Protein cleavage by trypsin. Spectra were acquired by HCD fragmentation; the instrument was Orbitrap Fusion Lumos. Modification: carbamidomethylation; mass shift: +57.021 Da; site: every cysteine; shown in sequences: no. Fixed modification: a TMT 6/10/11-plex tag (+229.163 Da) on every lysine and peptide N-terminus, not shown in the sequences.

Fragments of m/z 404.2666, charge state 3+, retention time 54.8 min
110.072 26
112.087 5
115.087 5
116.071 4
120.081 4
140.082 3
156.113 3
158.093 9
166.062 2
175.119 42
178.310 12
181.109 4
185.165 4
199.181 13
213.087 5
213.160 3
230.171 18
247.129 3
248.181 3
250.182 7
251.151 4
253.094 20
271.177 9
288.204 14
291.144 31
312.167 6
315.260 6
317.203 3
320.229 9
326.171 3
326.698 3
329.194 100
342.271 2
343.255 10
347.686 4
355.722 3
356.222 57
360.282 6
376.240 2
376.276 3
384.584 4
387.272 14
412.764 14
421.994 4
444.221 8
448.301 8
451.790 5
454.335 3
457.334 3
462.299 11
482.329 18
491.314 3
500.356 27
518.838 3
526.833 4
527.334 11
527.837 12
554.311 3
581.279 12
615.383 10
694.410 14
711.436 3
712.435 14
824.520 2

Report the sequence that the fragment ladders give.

With m/z 404.2666 and charge 3+, the precursor has a neutral mass of 1209.778 Da.

y ladder from the C-terminus, baseline water + proton = 19.018:
y1 175.119: +156.101 = R
y2 288.204: +113.085 = L/I
y3 387.272: +99.068 = V
y4 500.356: +113.084 = L/I
y5 615.383: +115.027 = D
y6 712.435: +97.052 = P
Subtract the last y ion from the whole peptide (MH+): 498.35 = a mass that would fit L/I + R, after taking off the terminal +229.16

b series, N-terminal residue first, counted from a proton (1.007):
b1 343.255: +342.248 = L/I with the terminal +229.16
b(n) 711.436: +368.181 = a gap that this step does not resolve
b(n) 824.520: +113.084 = L/I
Mass difference, last b ion to MH+ minus H2O: 368.25 = a gap that this step does not resolve

b 343.255 plus y 712.435 differs from the neutral mass plus two protons by 156.10 = R

The matching sequence is IRPDLVLR, which has a calculated mass of 1209.776 Da. Telling L from I takes more than these masses.

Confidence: confident, 99%
Peaks accounted for: 112.087 immonium R-NH3; 158.093 y1-NH3; 175.119 y1; 185.165 int LV-CO; 213.087 int PD; 213.160 int LV; 230.171 cleaved tag; 250.182 b2++; 271.177 y2-NH3; 288.204 y2; 315.260 a1; 326.171 int PDL; 343.255 b1; 356.222 b4++; 387.272 y3; 412.764 b5++; 462.299 b6++; 482.329 b2-NH3; 500.356 y4; 518.838 b7++; 615.383 y5; 694.410 b4-NH3; 711.436 b4; 712.435 y6; 824.520 b5